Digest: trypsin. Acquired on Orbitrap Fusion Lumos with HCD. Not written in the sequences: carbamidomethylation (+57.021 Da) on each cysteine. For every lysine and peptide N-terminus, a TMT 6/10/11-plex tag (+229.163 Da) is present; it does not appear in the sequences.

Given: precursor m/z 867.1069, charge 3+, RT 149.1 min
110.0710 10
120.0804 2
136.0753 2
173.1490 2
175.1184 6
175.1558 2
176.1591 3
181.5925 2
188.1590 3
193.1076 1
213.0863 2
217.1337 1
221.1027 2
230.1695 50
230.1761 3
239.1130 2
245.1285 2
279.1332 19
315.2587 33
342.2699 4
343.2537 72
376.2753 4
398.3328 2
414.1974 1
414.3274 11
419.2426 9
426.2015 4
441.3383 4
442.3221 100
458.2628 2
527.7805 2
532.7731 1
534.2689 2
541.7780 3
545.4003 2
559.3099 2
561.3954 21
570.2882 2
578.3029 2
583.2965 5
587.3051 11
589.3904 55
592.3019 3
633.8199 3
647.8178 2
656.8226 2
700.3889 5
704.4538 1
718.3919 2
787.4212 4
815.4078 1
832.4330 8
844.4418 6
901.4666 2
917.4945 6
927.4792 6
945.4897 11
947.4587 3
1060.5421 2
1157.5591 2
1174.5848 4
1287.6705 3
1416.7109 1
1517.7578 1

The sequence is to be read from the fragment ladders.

The neutral mass of the precursor (m/z 867.1069, 3+) is 2598.299 Da.

Starting from water plus a proton (19.018), the y series reads from the C-terminus:
y1 175.1184: +156.1006 = R
y3 419.2426: +244.1242 = a gap that may be F + P, or L/I + M (this step gives no order)
y4 534.2689: +115.0263 = D
y6 718.3919: +184.1230 = a gap that may be A + L/I (this step gives no order)
y7 832.4330: +114.0411 = N
y8 947.4587: +115.0257 = D
y9 1060.5421: +113.0834 = L/I
y10 1174.5848: +114.0427 = N
y11 1287.6705: +113.0857 = L/I
y12 1416.7109: +129.0404 = E
y13 1517.7578: +101.0469 = T
The whole peptide (MH+) lies 1081.55 above the last y ion, matching a gap of unknown composition

Starting from a proton (1.007), the b series reads from the N-terminus:
b2 458.2628: +457.2555 = a gap that may be D + L/I, or E + V, or M + P, or N + N, after taking off the terminal +229.16 (this step gives no order)
b3 587.3051: +129.0423 = E
b4 700.3889: +113.0838 = L/I
b5 787.4212: +87.0323 = S
b6 844.4418: +57.0206 = G
b7 945.4897: +101.0479 = T

The complement of y 1517.7578 lies 137.07 from b 945.4897: H

So far the sequence reads [457.2555 Da]ELSGTHTELNLDN[184.1230 Da]D[244.1242 Da]R, with masses in place of the unread parts. Leu and Ile weigh the same, so both are written L.

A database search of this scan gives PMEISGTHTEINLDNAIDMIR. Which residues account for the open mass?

The gap of 457.2555 is [+229.1629]-PM, calculated 457.256.
The gap of 184.1230 is AI, calculated 184.121.
The gap of 244.1242 is MI, calculated 244.125.
The peptide's calculated mass is 2598.298 Da.

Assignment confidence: very strong
Fragment assignments: {"110.0710": "imm H", "175.1184": "y(1)", "230.1695": "cleaved tag", "414.1974": "int LDNA", "419.2426": "y(3)", "458.2628": "b(2)", "532.7731": "b(8)-H2O++", "534.2689": "y(4)", "541.7780": "b(8)++", "559.3099": "a(3)", "583.2965": "b(9)-H2O++", "587.3051": "b(3)", "592.3019": "b(9)++", "647.8178": "b(10)-H2O++", "656.8226": "b(10)++", "700.3889": "b(4)", "718.3919": "y(6)", "787.4212": "b(5)", "815.4078": "y(7)-NH3", "832.4330": "y(7)", "844.4418": "b(6)", "917.4945": "a(7)", "927.4792": "b(7)-H2O", "945.4897": "b(7)", "947.4587": "y(8)", "1060.5421": "y(9)", "1157.5591": "y(10)-NH3", "1174.5848": "y(10)", "1287.6705": "y(11)", "1416.7109": "y(12)", "1517.7578": "y(13)"}